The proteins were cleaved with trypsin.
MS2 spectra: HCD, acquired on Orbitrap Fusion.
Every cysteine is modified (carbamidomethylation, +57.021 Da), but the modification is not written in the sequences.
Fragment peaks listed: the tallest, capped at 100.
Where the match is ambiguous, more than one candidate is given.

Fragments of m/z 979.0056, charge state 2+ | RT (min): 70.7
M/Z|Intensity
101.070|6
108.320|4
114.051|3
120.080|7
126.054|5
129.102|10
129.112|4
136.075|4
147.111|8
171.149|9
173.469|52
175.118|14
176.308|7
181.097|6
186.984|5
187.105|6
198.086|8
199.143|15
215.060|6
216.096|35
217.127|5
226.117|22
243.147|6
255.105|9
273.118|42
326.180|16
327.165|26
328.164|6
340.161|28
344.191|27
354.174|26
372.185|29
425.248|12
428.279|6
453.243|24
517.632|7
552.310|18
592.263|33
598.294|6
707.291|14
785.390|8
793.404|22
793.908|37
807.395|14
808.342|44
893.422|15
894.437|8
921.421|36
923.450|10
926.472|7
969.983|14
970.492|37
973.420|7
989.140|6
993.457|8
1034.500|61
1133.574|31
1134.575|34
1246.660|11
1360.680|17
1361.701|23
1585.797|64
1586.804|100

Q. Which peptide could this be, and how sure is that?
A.
1) QSGVPQNLVLITDGASSDR	near certain, 99%

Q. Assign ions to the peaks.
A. 175.118 [y1], 592.263 [y6], 707.291 [y7], 808.342 [y8], 921.421 [y9], 1034.500 [y10], 1133.574 [y11], 1246.660 [y12], 1360.680 [y13], 1585.797 [y15], 793.404 [y15^2+], 216.096 [b2], 273.118 [b3], 372.185 [b4], 198.086 [b2-H2O], 255.105 [b3-H2O], 354.174 [b4-H2O], 807.395 [b8-NH3], 101.070 [a1], 344.191 [a4], 969.983 [precursor-H2O^2+], 970.492 [precursor-NH3^2+], 226.117 [internal-PQ], 340.161 [internal-PQN], 453.243 [internal-PQNL], 552.310 [internal-PQNLV], 129.112 [imm R], 793.908 [y15^2+ isotope], 1134.575 [y11 isotope], 1586.804 [y15 isotope]

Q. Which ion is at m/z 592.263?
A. The peak at m/z 592.263 belongs to y6, i.e. the last 6 residues (GASSDR), charge 1+.

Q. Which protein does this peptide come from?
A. Collagen alpha-6(VI) chain (H4Q32_017381, A0ABQ8LZM1), residues 1210 to 1228.